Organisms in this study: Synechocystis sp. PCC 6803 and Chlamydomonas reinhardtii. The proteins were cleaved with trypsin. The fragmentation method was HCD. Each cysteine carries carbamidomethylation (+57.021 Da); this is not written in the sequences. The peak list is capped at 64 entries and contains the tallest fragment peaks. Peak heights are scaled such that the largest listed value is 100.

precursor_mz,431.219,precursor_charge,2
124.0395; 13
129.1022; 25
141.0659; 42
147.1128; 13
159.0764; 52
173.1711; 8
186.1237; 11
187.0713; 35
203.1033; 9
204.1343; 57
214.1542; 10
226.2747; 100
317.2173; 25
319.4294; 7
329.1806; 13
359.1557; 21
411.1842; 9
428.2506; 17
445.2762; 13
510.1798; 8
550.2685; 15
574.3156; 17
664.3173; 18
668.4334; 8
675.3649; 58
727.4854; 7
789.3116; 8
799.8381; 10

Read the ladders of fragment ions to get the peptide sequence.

The precursor at m/z 431.219, charge 2+, has a neutral mass of 860.423 Da.

y series (read from the C-terminus; start 19.018, water plus a proton):
y1 147.1128: +128.0950 = K
y2 204.1343: +57.0215 = G
y3 317.2173: +113.0830 = L/I
y4 445.2762: +128.0589 = Q
y5 574.3156: +129.0394 = E
y6 675.3649: +101.0493 = T
Delta (MH+ - last y): 186.07 = a gap that may be W, or A + D, or E + G (this step gives no order)

What the steps support is [186.07 Da]TEQLGK; they leave the rest open. Each L may be isoleucine.

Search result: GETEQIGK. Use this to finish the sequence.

The gap of 186.07 is GE, calculated 186.064.
Total: 860.424 Da calculated, 860.423 Da from the precursor.

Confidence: high
Peaks accounted for: y1-H2O+ 129.1022, y1+ 147.1128, a2+ 159.0764, y2-H2O+ 186.1237, b2+ 187.0713, y2+ 204.1343, y3+ 317.2173, y6-H2O++ 329.1806, internal TEQ 359.1557, y4-NH3+ 428.2506, y4+ 445.2762, y5+ 574.3156, y6+ 675.3649